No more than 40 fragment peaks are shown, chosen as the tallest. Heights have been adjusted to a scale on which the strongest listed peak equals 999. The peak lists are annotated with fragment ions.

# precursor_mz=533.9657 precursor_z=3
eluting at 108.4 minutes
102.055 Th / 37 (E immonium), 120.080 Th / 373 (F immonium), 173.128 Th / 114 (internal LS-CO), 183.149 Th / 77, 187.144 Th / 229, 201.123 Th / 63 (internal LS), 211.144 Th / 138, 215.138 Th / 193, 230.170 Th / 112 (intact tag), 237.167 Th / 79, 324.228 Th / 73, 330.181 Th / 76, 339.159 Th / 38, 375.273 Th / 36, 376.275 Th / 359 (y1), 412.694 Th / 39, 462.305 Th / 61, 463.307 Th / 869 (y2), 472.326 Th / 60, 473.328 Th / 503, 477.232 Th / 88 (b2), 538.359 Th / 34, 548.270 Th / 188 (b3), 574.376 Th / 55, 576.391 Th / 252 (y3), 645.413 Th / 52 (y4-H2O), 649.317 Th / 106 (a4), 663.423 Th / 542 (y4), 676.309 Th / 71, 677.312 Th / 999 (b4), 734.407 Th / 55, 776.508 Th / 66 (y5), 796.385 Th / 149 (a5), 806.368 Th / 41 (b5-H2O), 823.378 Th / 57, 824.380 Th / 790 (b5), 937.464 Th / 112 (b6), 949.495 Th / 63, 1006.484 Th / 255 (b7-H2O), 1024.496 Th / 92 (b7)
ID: [TMT6plex]-SC[Carbamidomethyl]AEFLSLSK[TMT6plex], 99%
Mods: a TMT 6/10/11-plex tag on the N-terminus, carbamidomethylation on C2 and a TMT 6/10/11-plex tag on K10
Chemical formula: C65[13C]8H120N14[15N]2O21S
Calculated mass: 1598.8744 Da
Error: +0.6 ppm
Matched intensity: 74%
Backbone bonds with an ion: 8 of 9
Source protein: ATP synthase subunit d, mitochondrial (ATP5PD, A0ABI8AKQ6)
Position in protein: 100-109
Species: Felis catus

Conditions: The material is from Felis catus. Protein cleavage by trypsin. The experiment used Orbitrap Fusion Lumos as its mass spectrometer.